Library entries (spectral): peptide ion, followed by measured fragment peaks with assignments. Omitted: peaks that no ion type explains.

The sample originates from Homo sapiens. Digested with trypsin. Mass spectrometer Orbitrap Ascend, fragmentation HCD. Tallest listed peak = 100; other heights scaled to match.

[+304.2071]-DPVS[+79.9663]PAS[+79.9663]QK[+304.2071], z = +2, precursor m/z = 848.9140
- (305.213 7) <intact tag>
- (420.241 100) <b1>
- (451.320 13) <y1>
- (579.379 10) <y2>
- (588.368 6) <a3>
- (590.308 4) <y8-H3PO4++>
- (616.362 14) <b3>
- (648.400 21) <y3-H3PO4>
- (685.384 51) <b4-H3PO4>
- (719.437 4) <y4-H3PO4>
- (799.925 79) <p-H3PO4++>
- (816.490 54) <y5-H3PO4>
- (853.473 6) <b6-H3PO4>
- (914.466 9) <y5>
- (983.486 7) <y6-H3PO4>
- (1179.609 20) <y8-H3PO4>
Confidence in the match: 99%

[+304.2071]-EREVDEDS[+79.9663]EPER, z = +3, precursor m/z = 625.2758
- (158.092 2) <y1-NH3>
- (175.119 14) <y1>
- (199.107 1) <int(EP-CO)>
- (227.102 2) <int(EP)>
- (360.204 1) <b3++>
- (384.187 3) <y3-NH3>
- (401.214 15) <y3>
- (434.256 2) <b1>
- (467.251 14) <b5++>
- (530.256 3) <y4>
- (531.773 2) <b6++>
- (573.332 1) <b2-NH3>
- (589.286 8) <b7++>
- (592.616 100) <p-H3PO4+++>
- (599.278 6) <y5-H3PO4>
- (619.272 3) <p-H2O+++>
- (671.797 2) <y11-H3PO4++>
- (688.318 14) <b9-H3PO4++>
- (702.374 4) <b3-NH3>
- (714.304 4) <y6-H3PO4>
- (801.365 6) <b11-H3PO4++>
- (843.347 9) <y7-H3PO4>
- (958.374 4) <y8-H3PO4>
- (1057.442 2) <y9-H3PO4>
- (1186.485 2) <y10-H3PO4>
Confidence in the match: 99%

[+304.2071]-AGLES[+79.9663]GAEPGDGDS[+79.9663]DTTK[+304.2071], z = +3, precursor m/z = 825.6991
- (155.081 4) <int(PG)>
- (270.108 14) <int(PGD)>
- (305.214 5) <intact tag>
- (327.130 7) <int(PGDG)>
- (376.251 14) <b1>
- (433.273 12) <b2>
- (442.156 12) <int(PGDGD)>
- (451.320 32) <y1>
- (518.362 6) <a3>
- (546.357 23) <b3>
- (552.368 38) <y2>
- (639.810 100) <y10-H3PO4++>
- (653.415 29) <y3>
- (675.400 12) <b4>
- (679.793 7) <y10-H2O++>
- (688.798 26) <y10++>
- (744.420 11) <b5-H3PO4>
- (768.442 10) <y4>
- (801.442 14) <b6-H3PO4>
- (837.463 11) <y5-H3PO4>
- (872.479 27) <b7-H3PO4>
- (952.491 8) <y6-H3PO4>
- (970.455 11) <b7>
- (1001.521 87) <b8-H3PO4>
- (1009.511 13) <y7-H3PO4>
- (1071.502 5) <a8>
- (1099.498 35) <b8>
- (1181.560 6) <y9-H3PO4>
- (1278.613 10) <y10-H3PO4>
Confidence in the match: 99%

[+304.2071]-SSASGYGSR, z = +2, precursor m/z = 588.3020
- (136.075 60) <immonium Y>
- (158.092 50) <y1-NH3>
- (175.119 83) <y1>
- (302.145 36) <y3-NH3>
- (392.246 37) <b1>
- (579.297 67) <p-H2O++>
- (637.345 28) <b4>
- (694.368 100) <b5>
- (784.355 42) <y8>
- (829.437 25) <a6>
- (857.430 63) <b6>
- (914.455 40) <b7>
Confidence in the match: 99%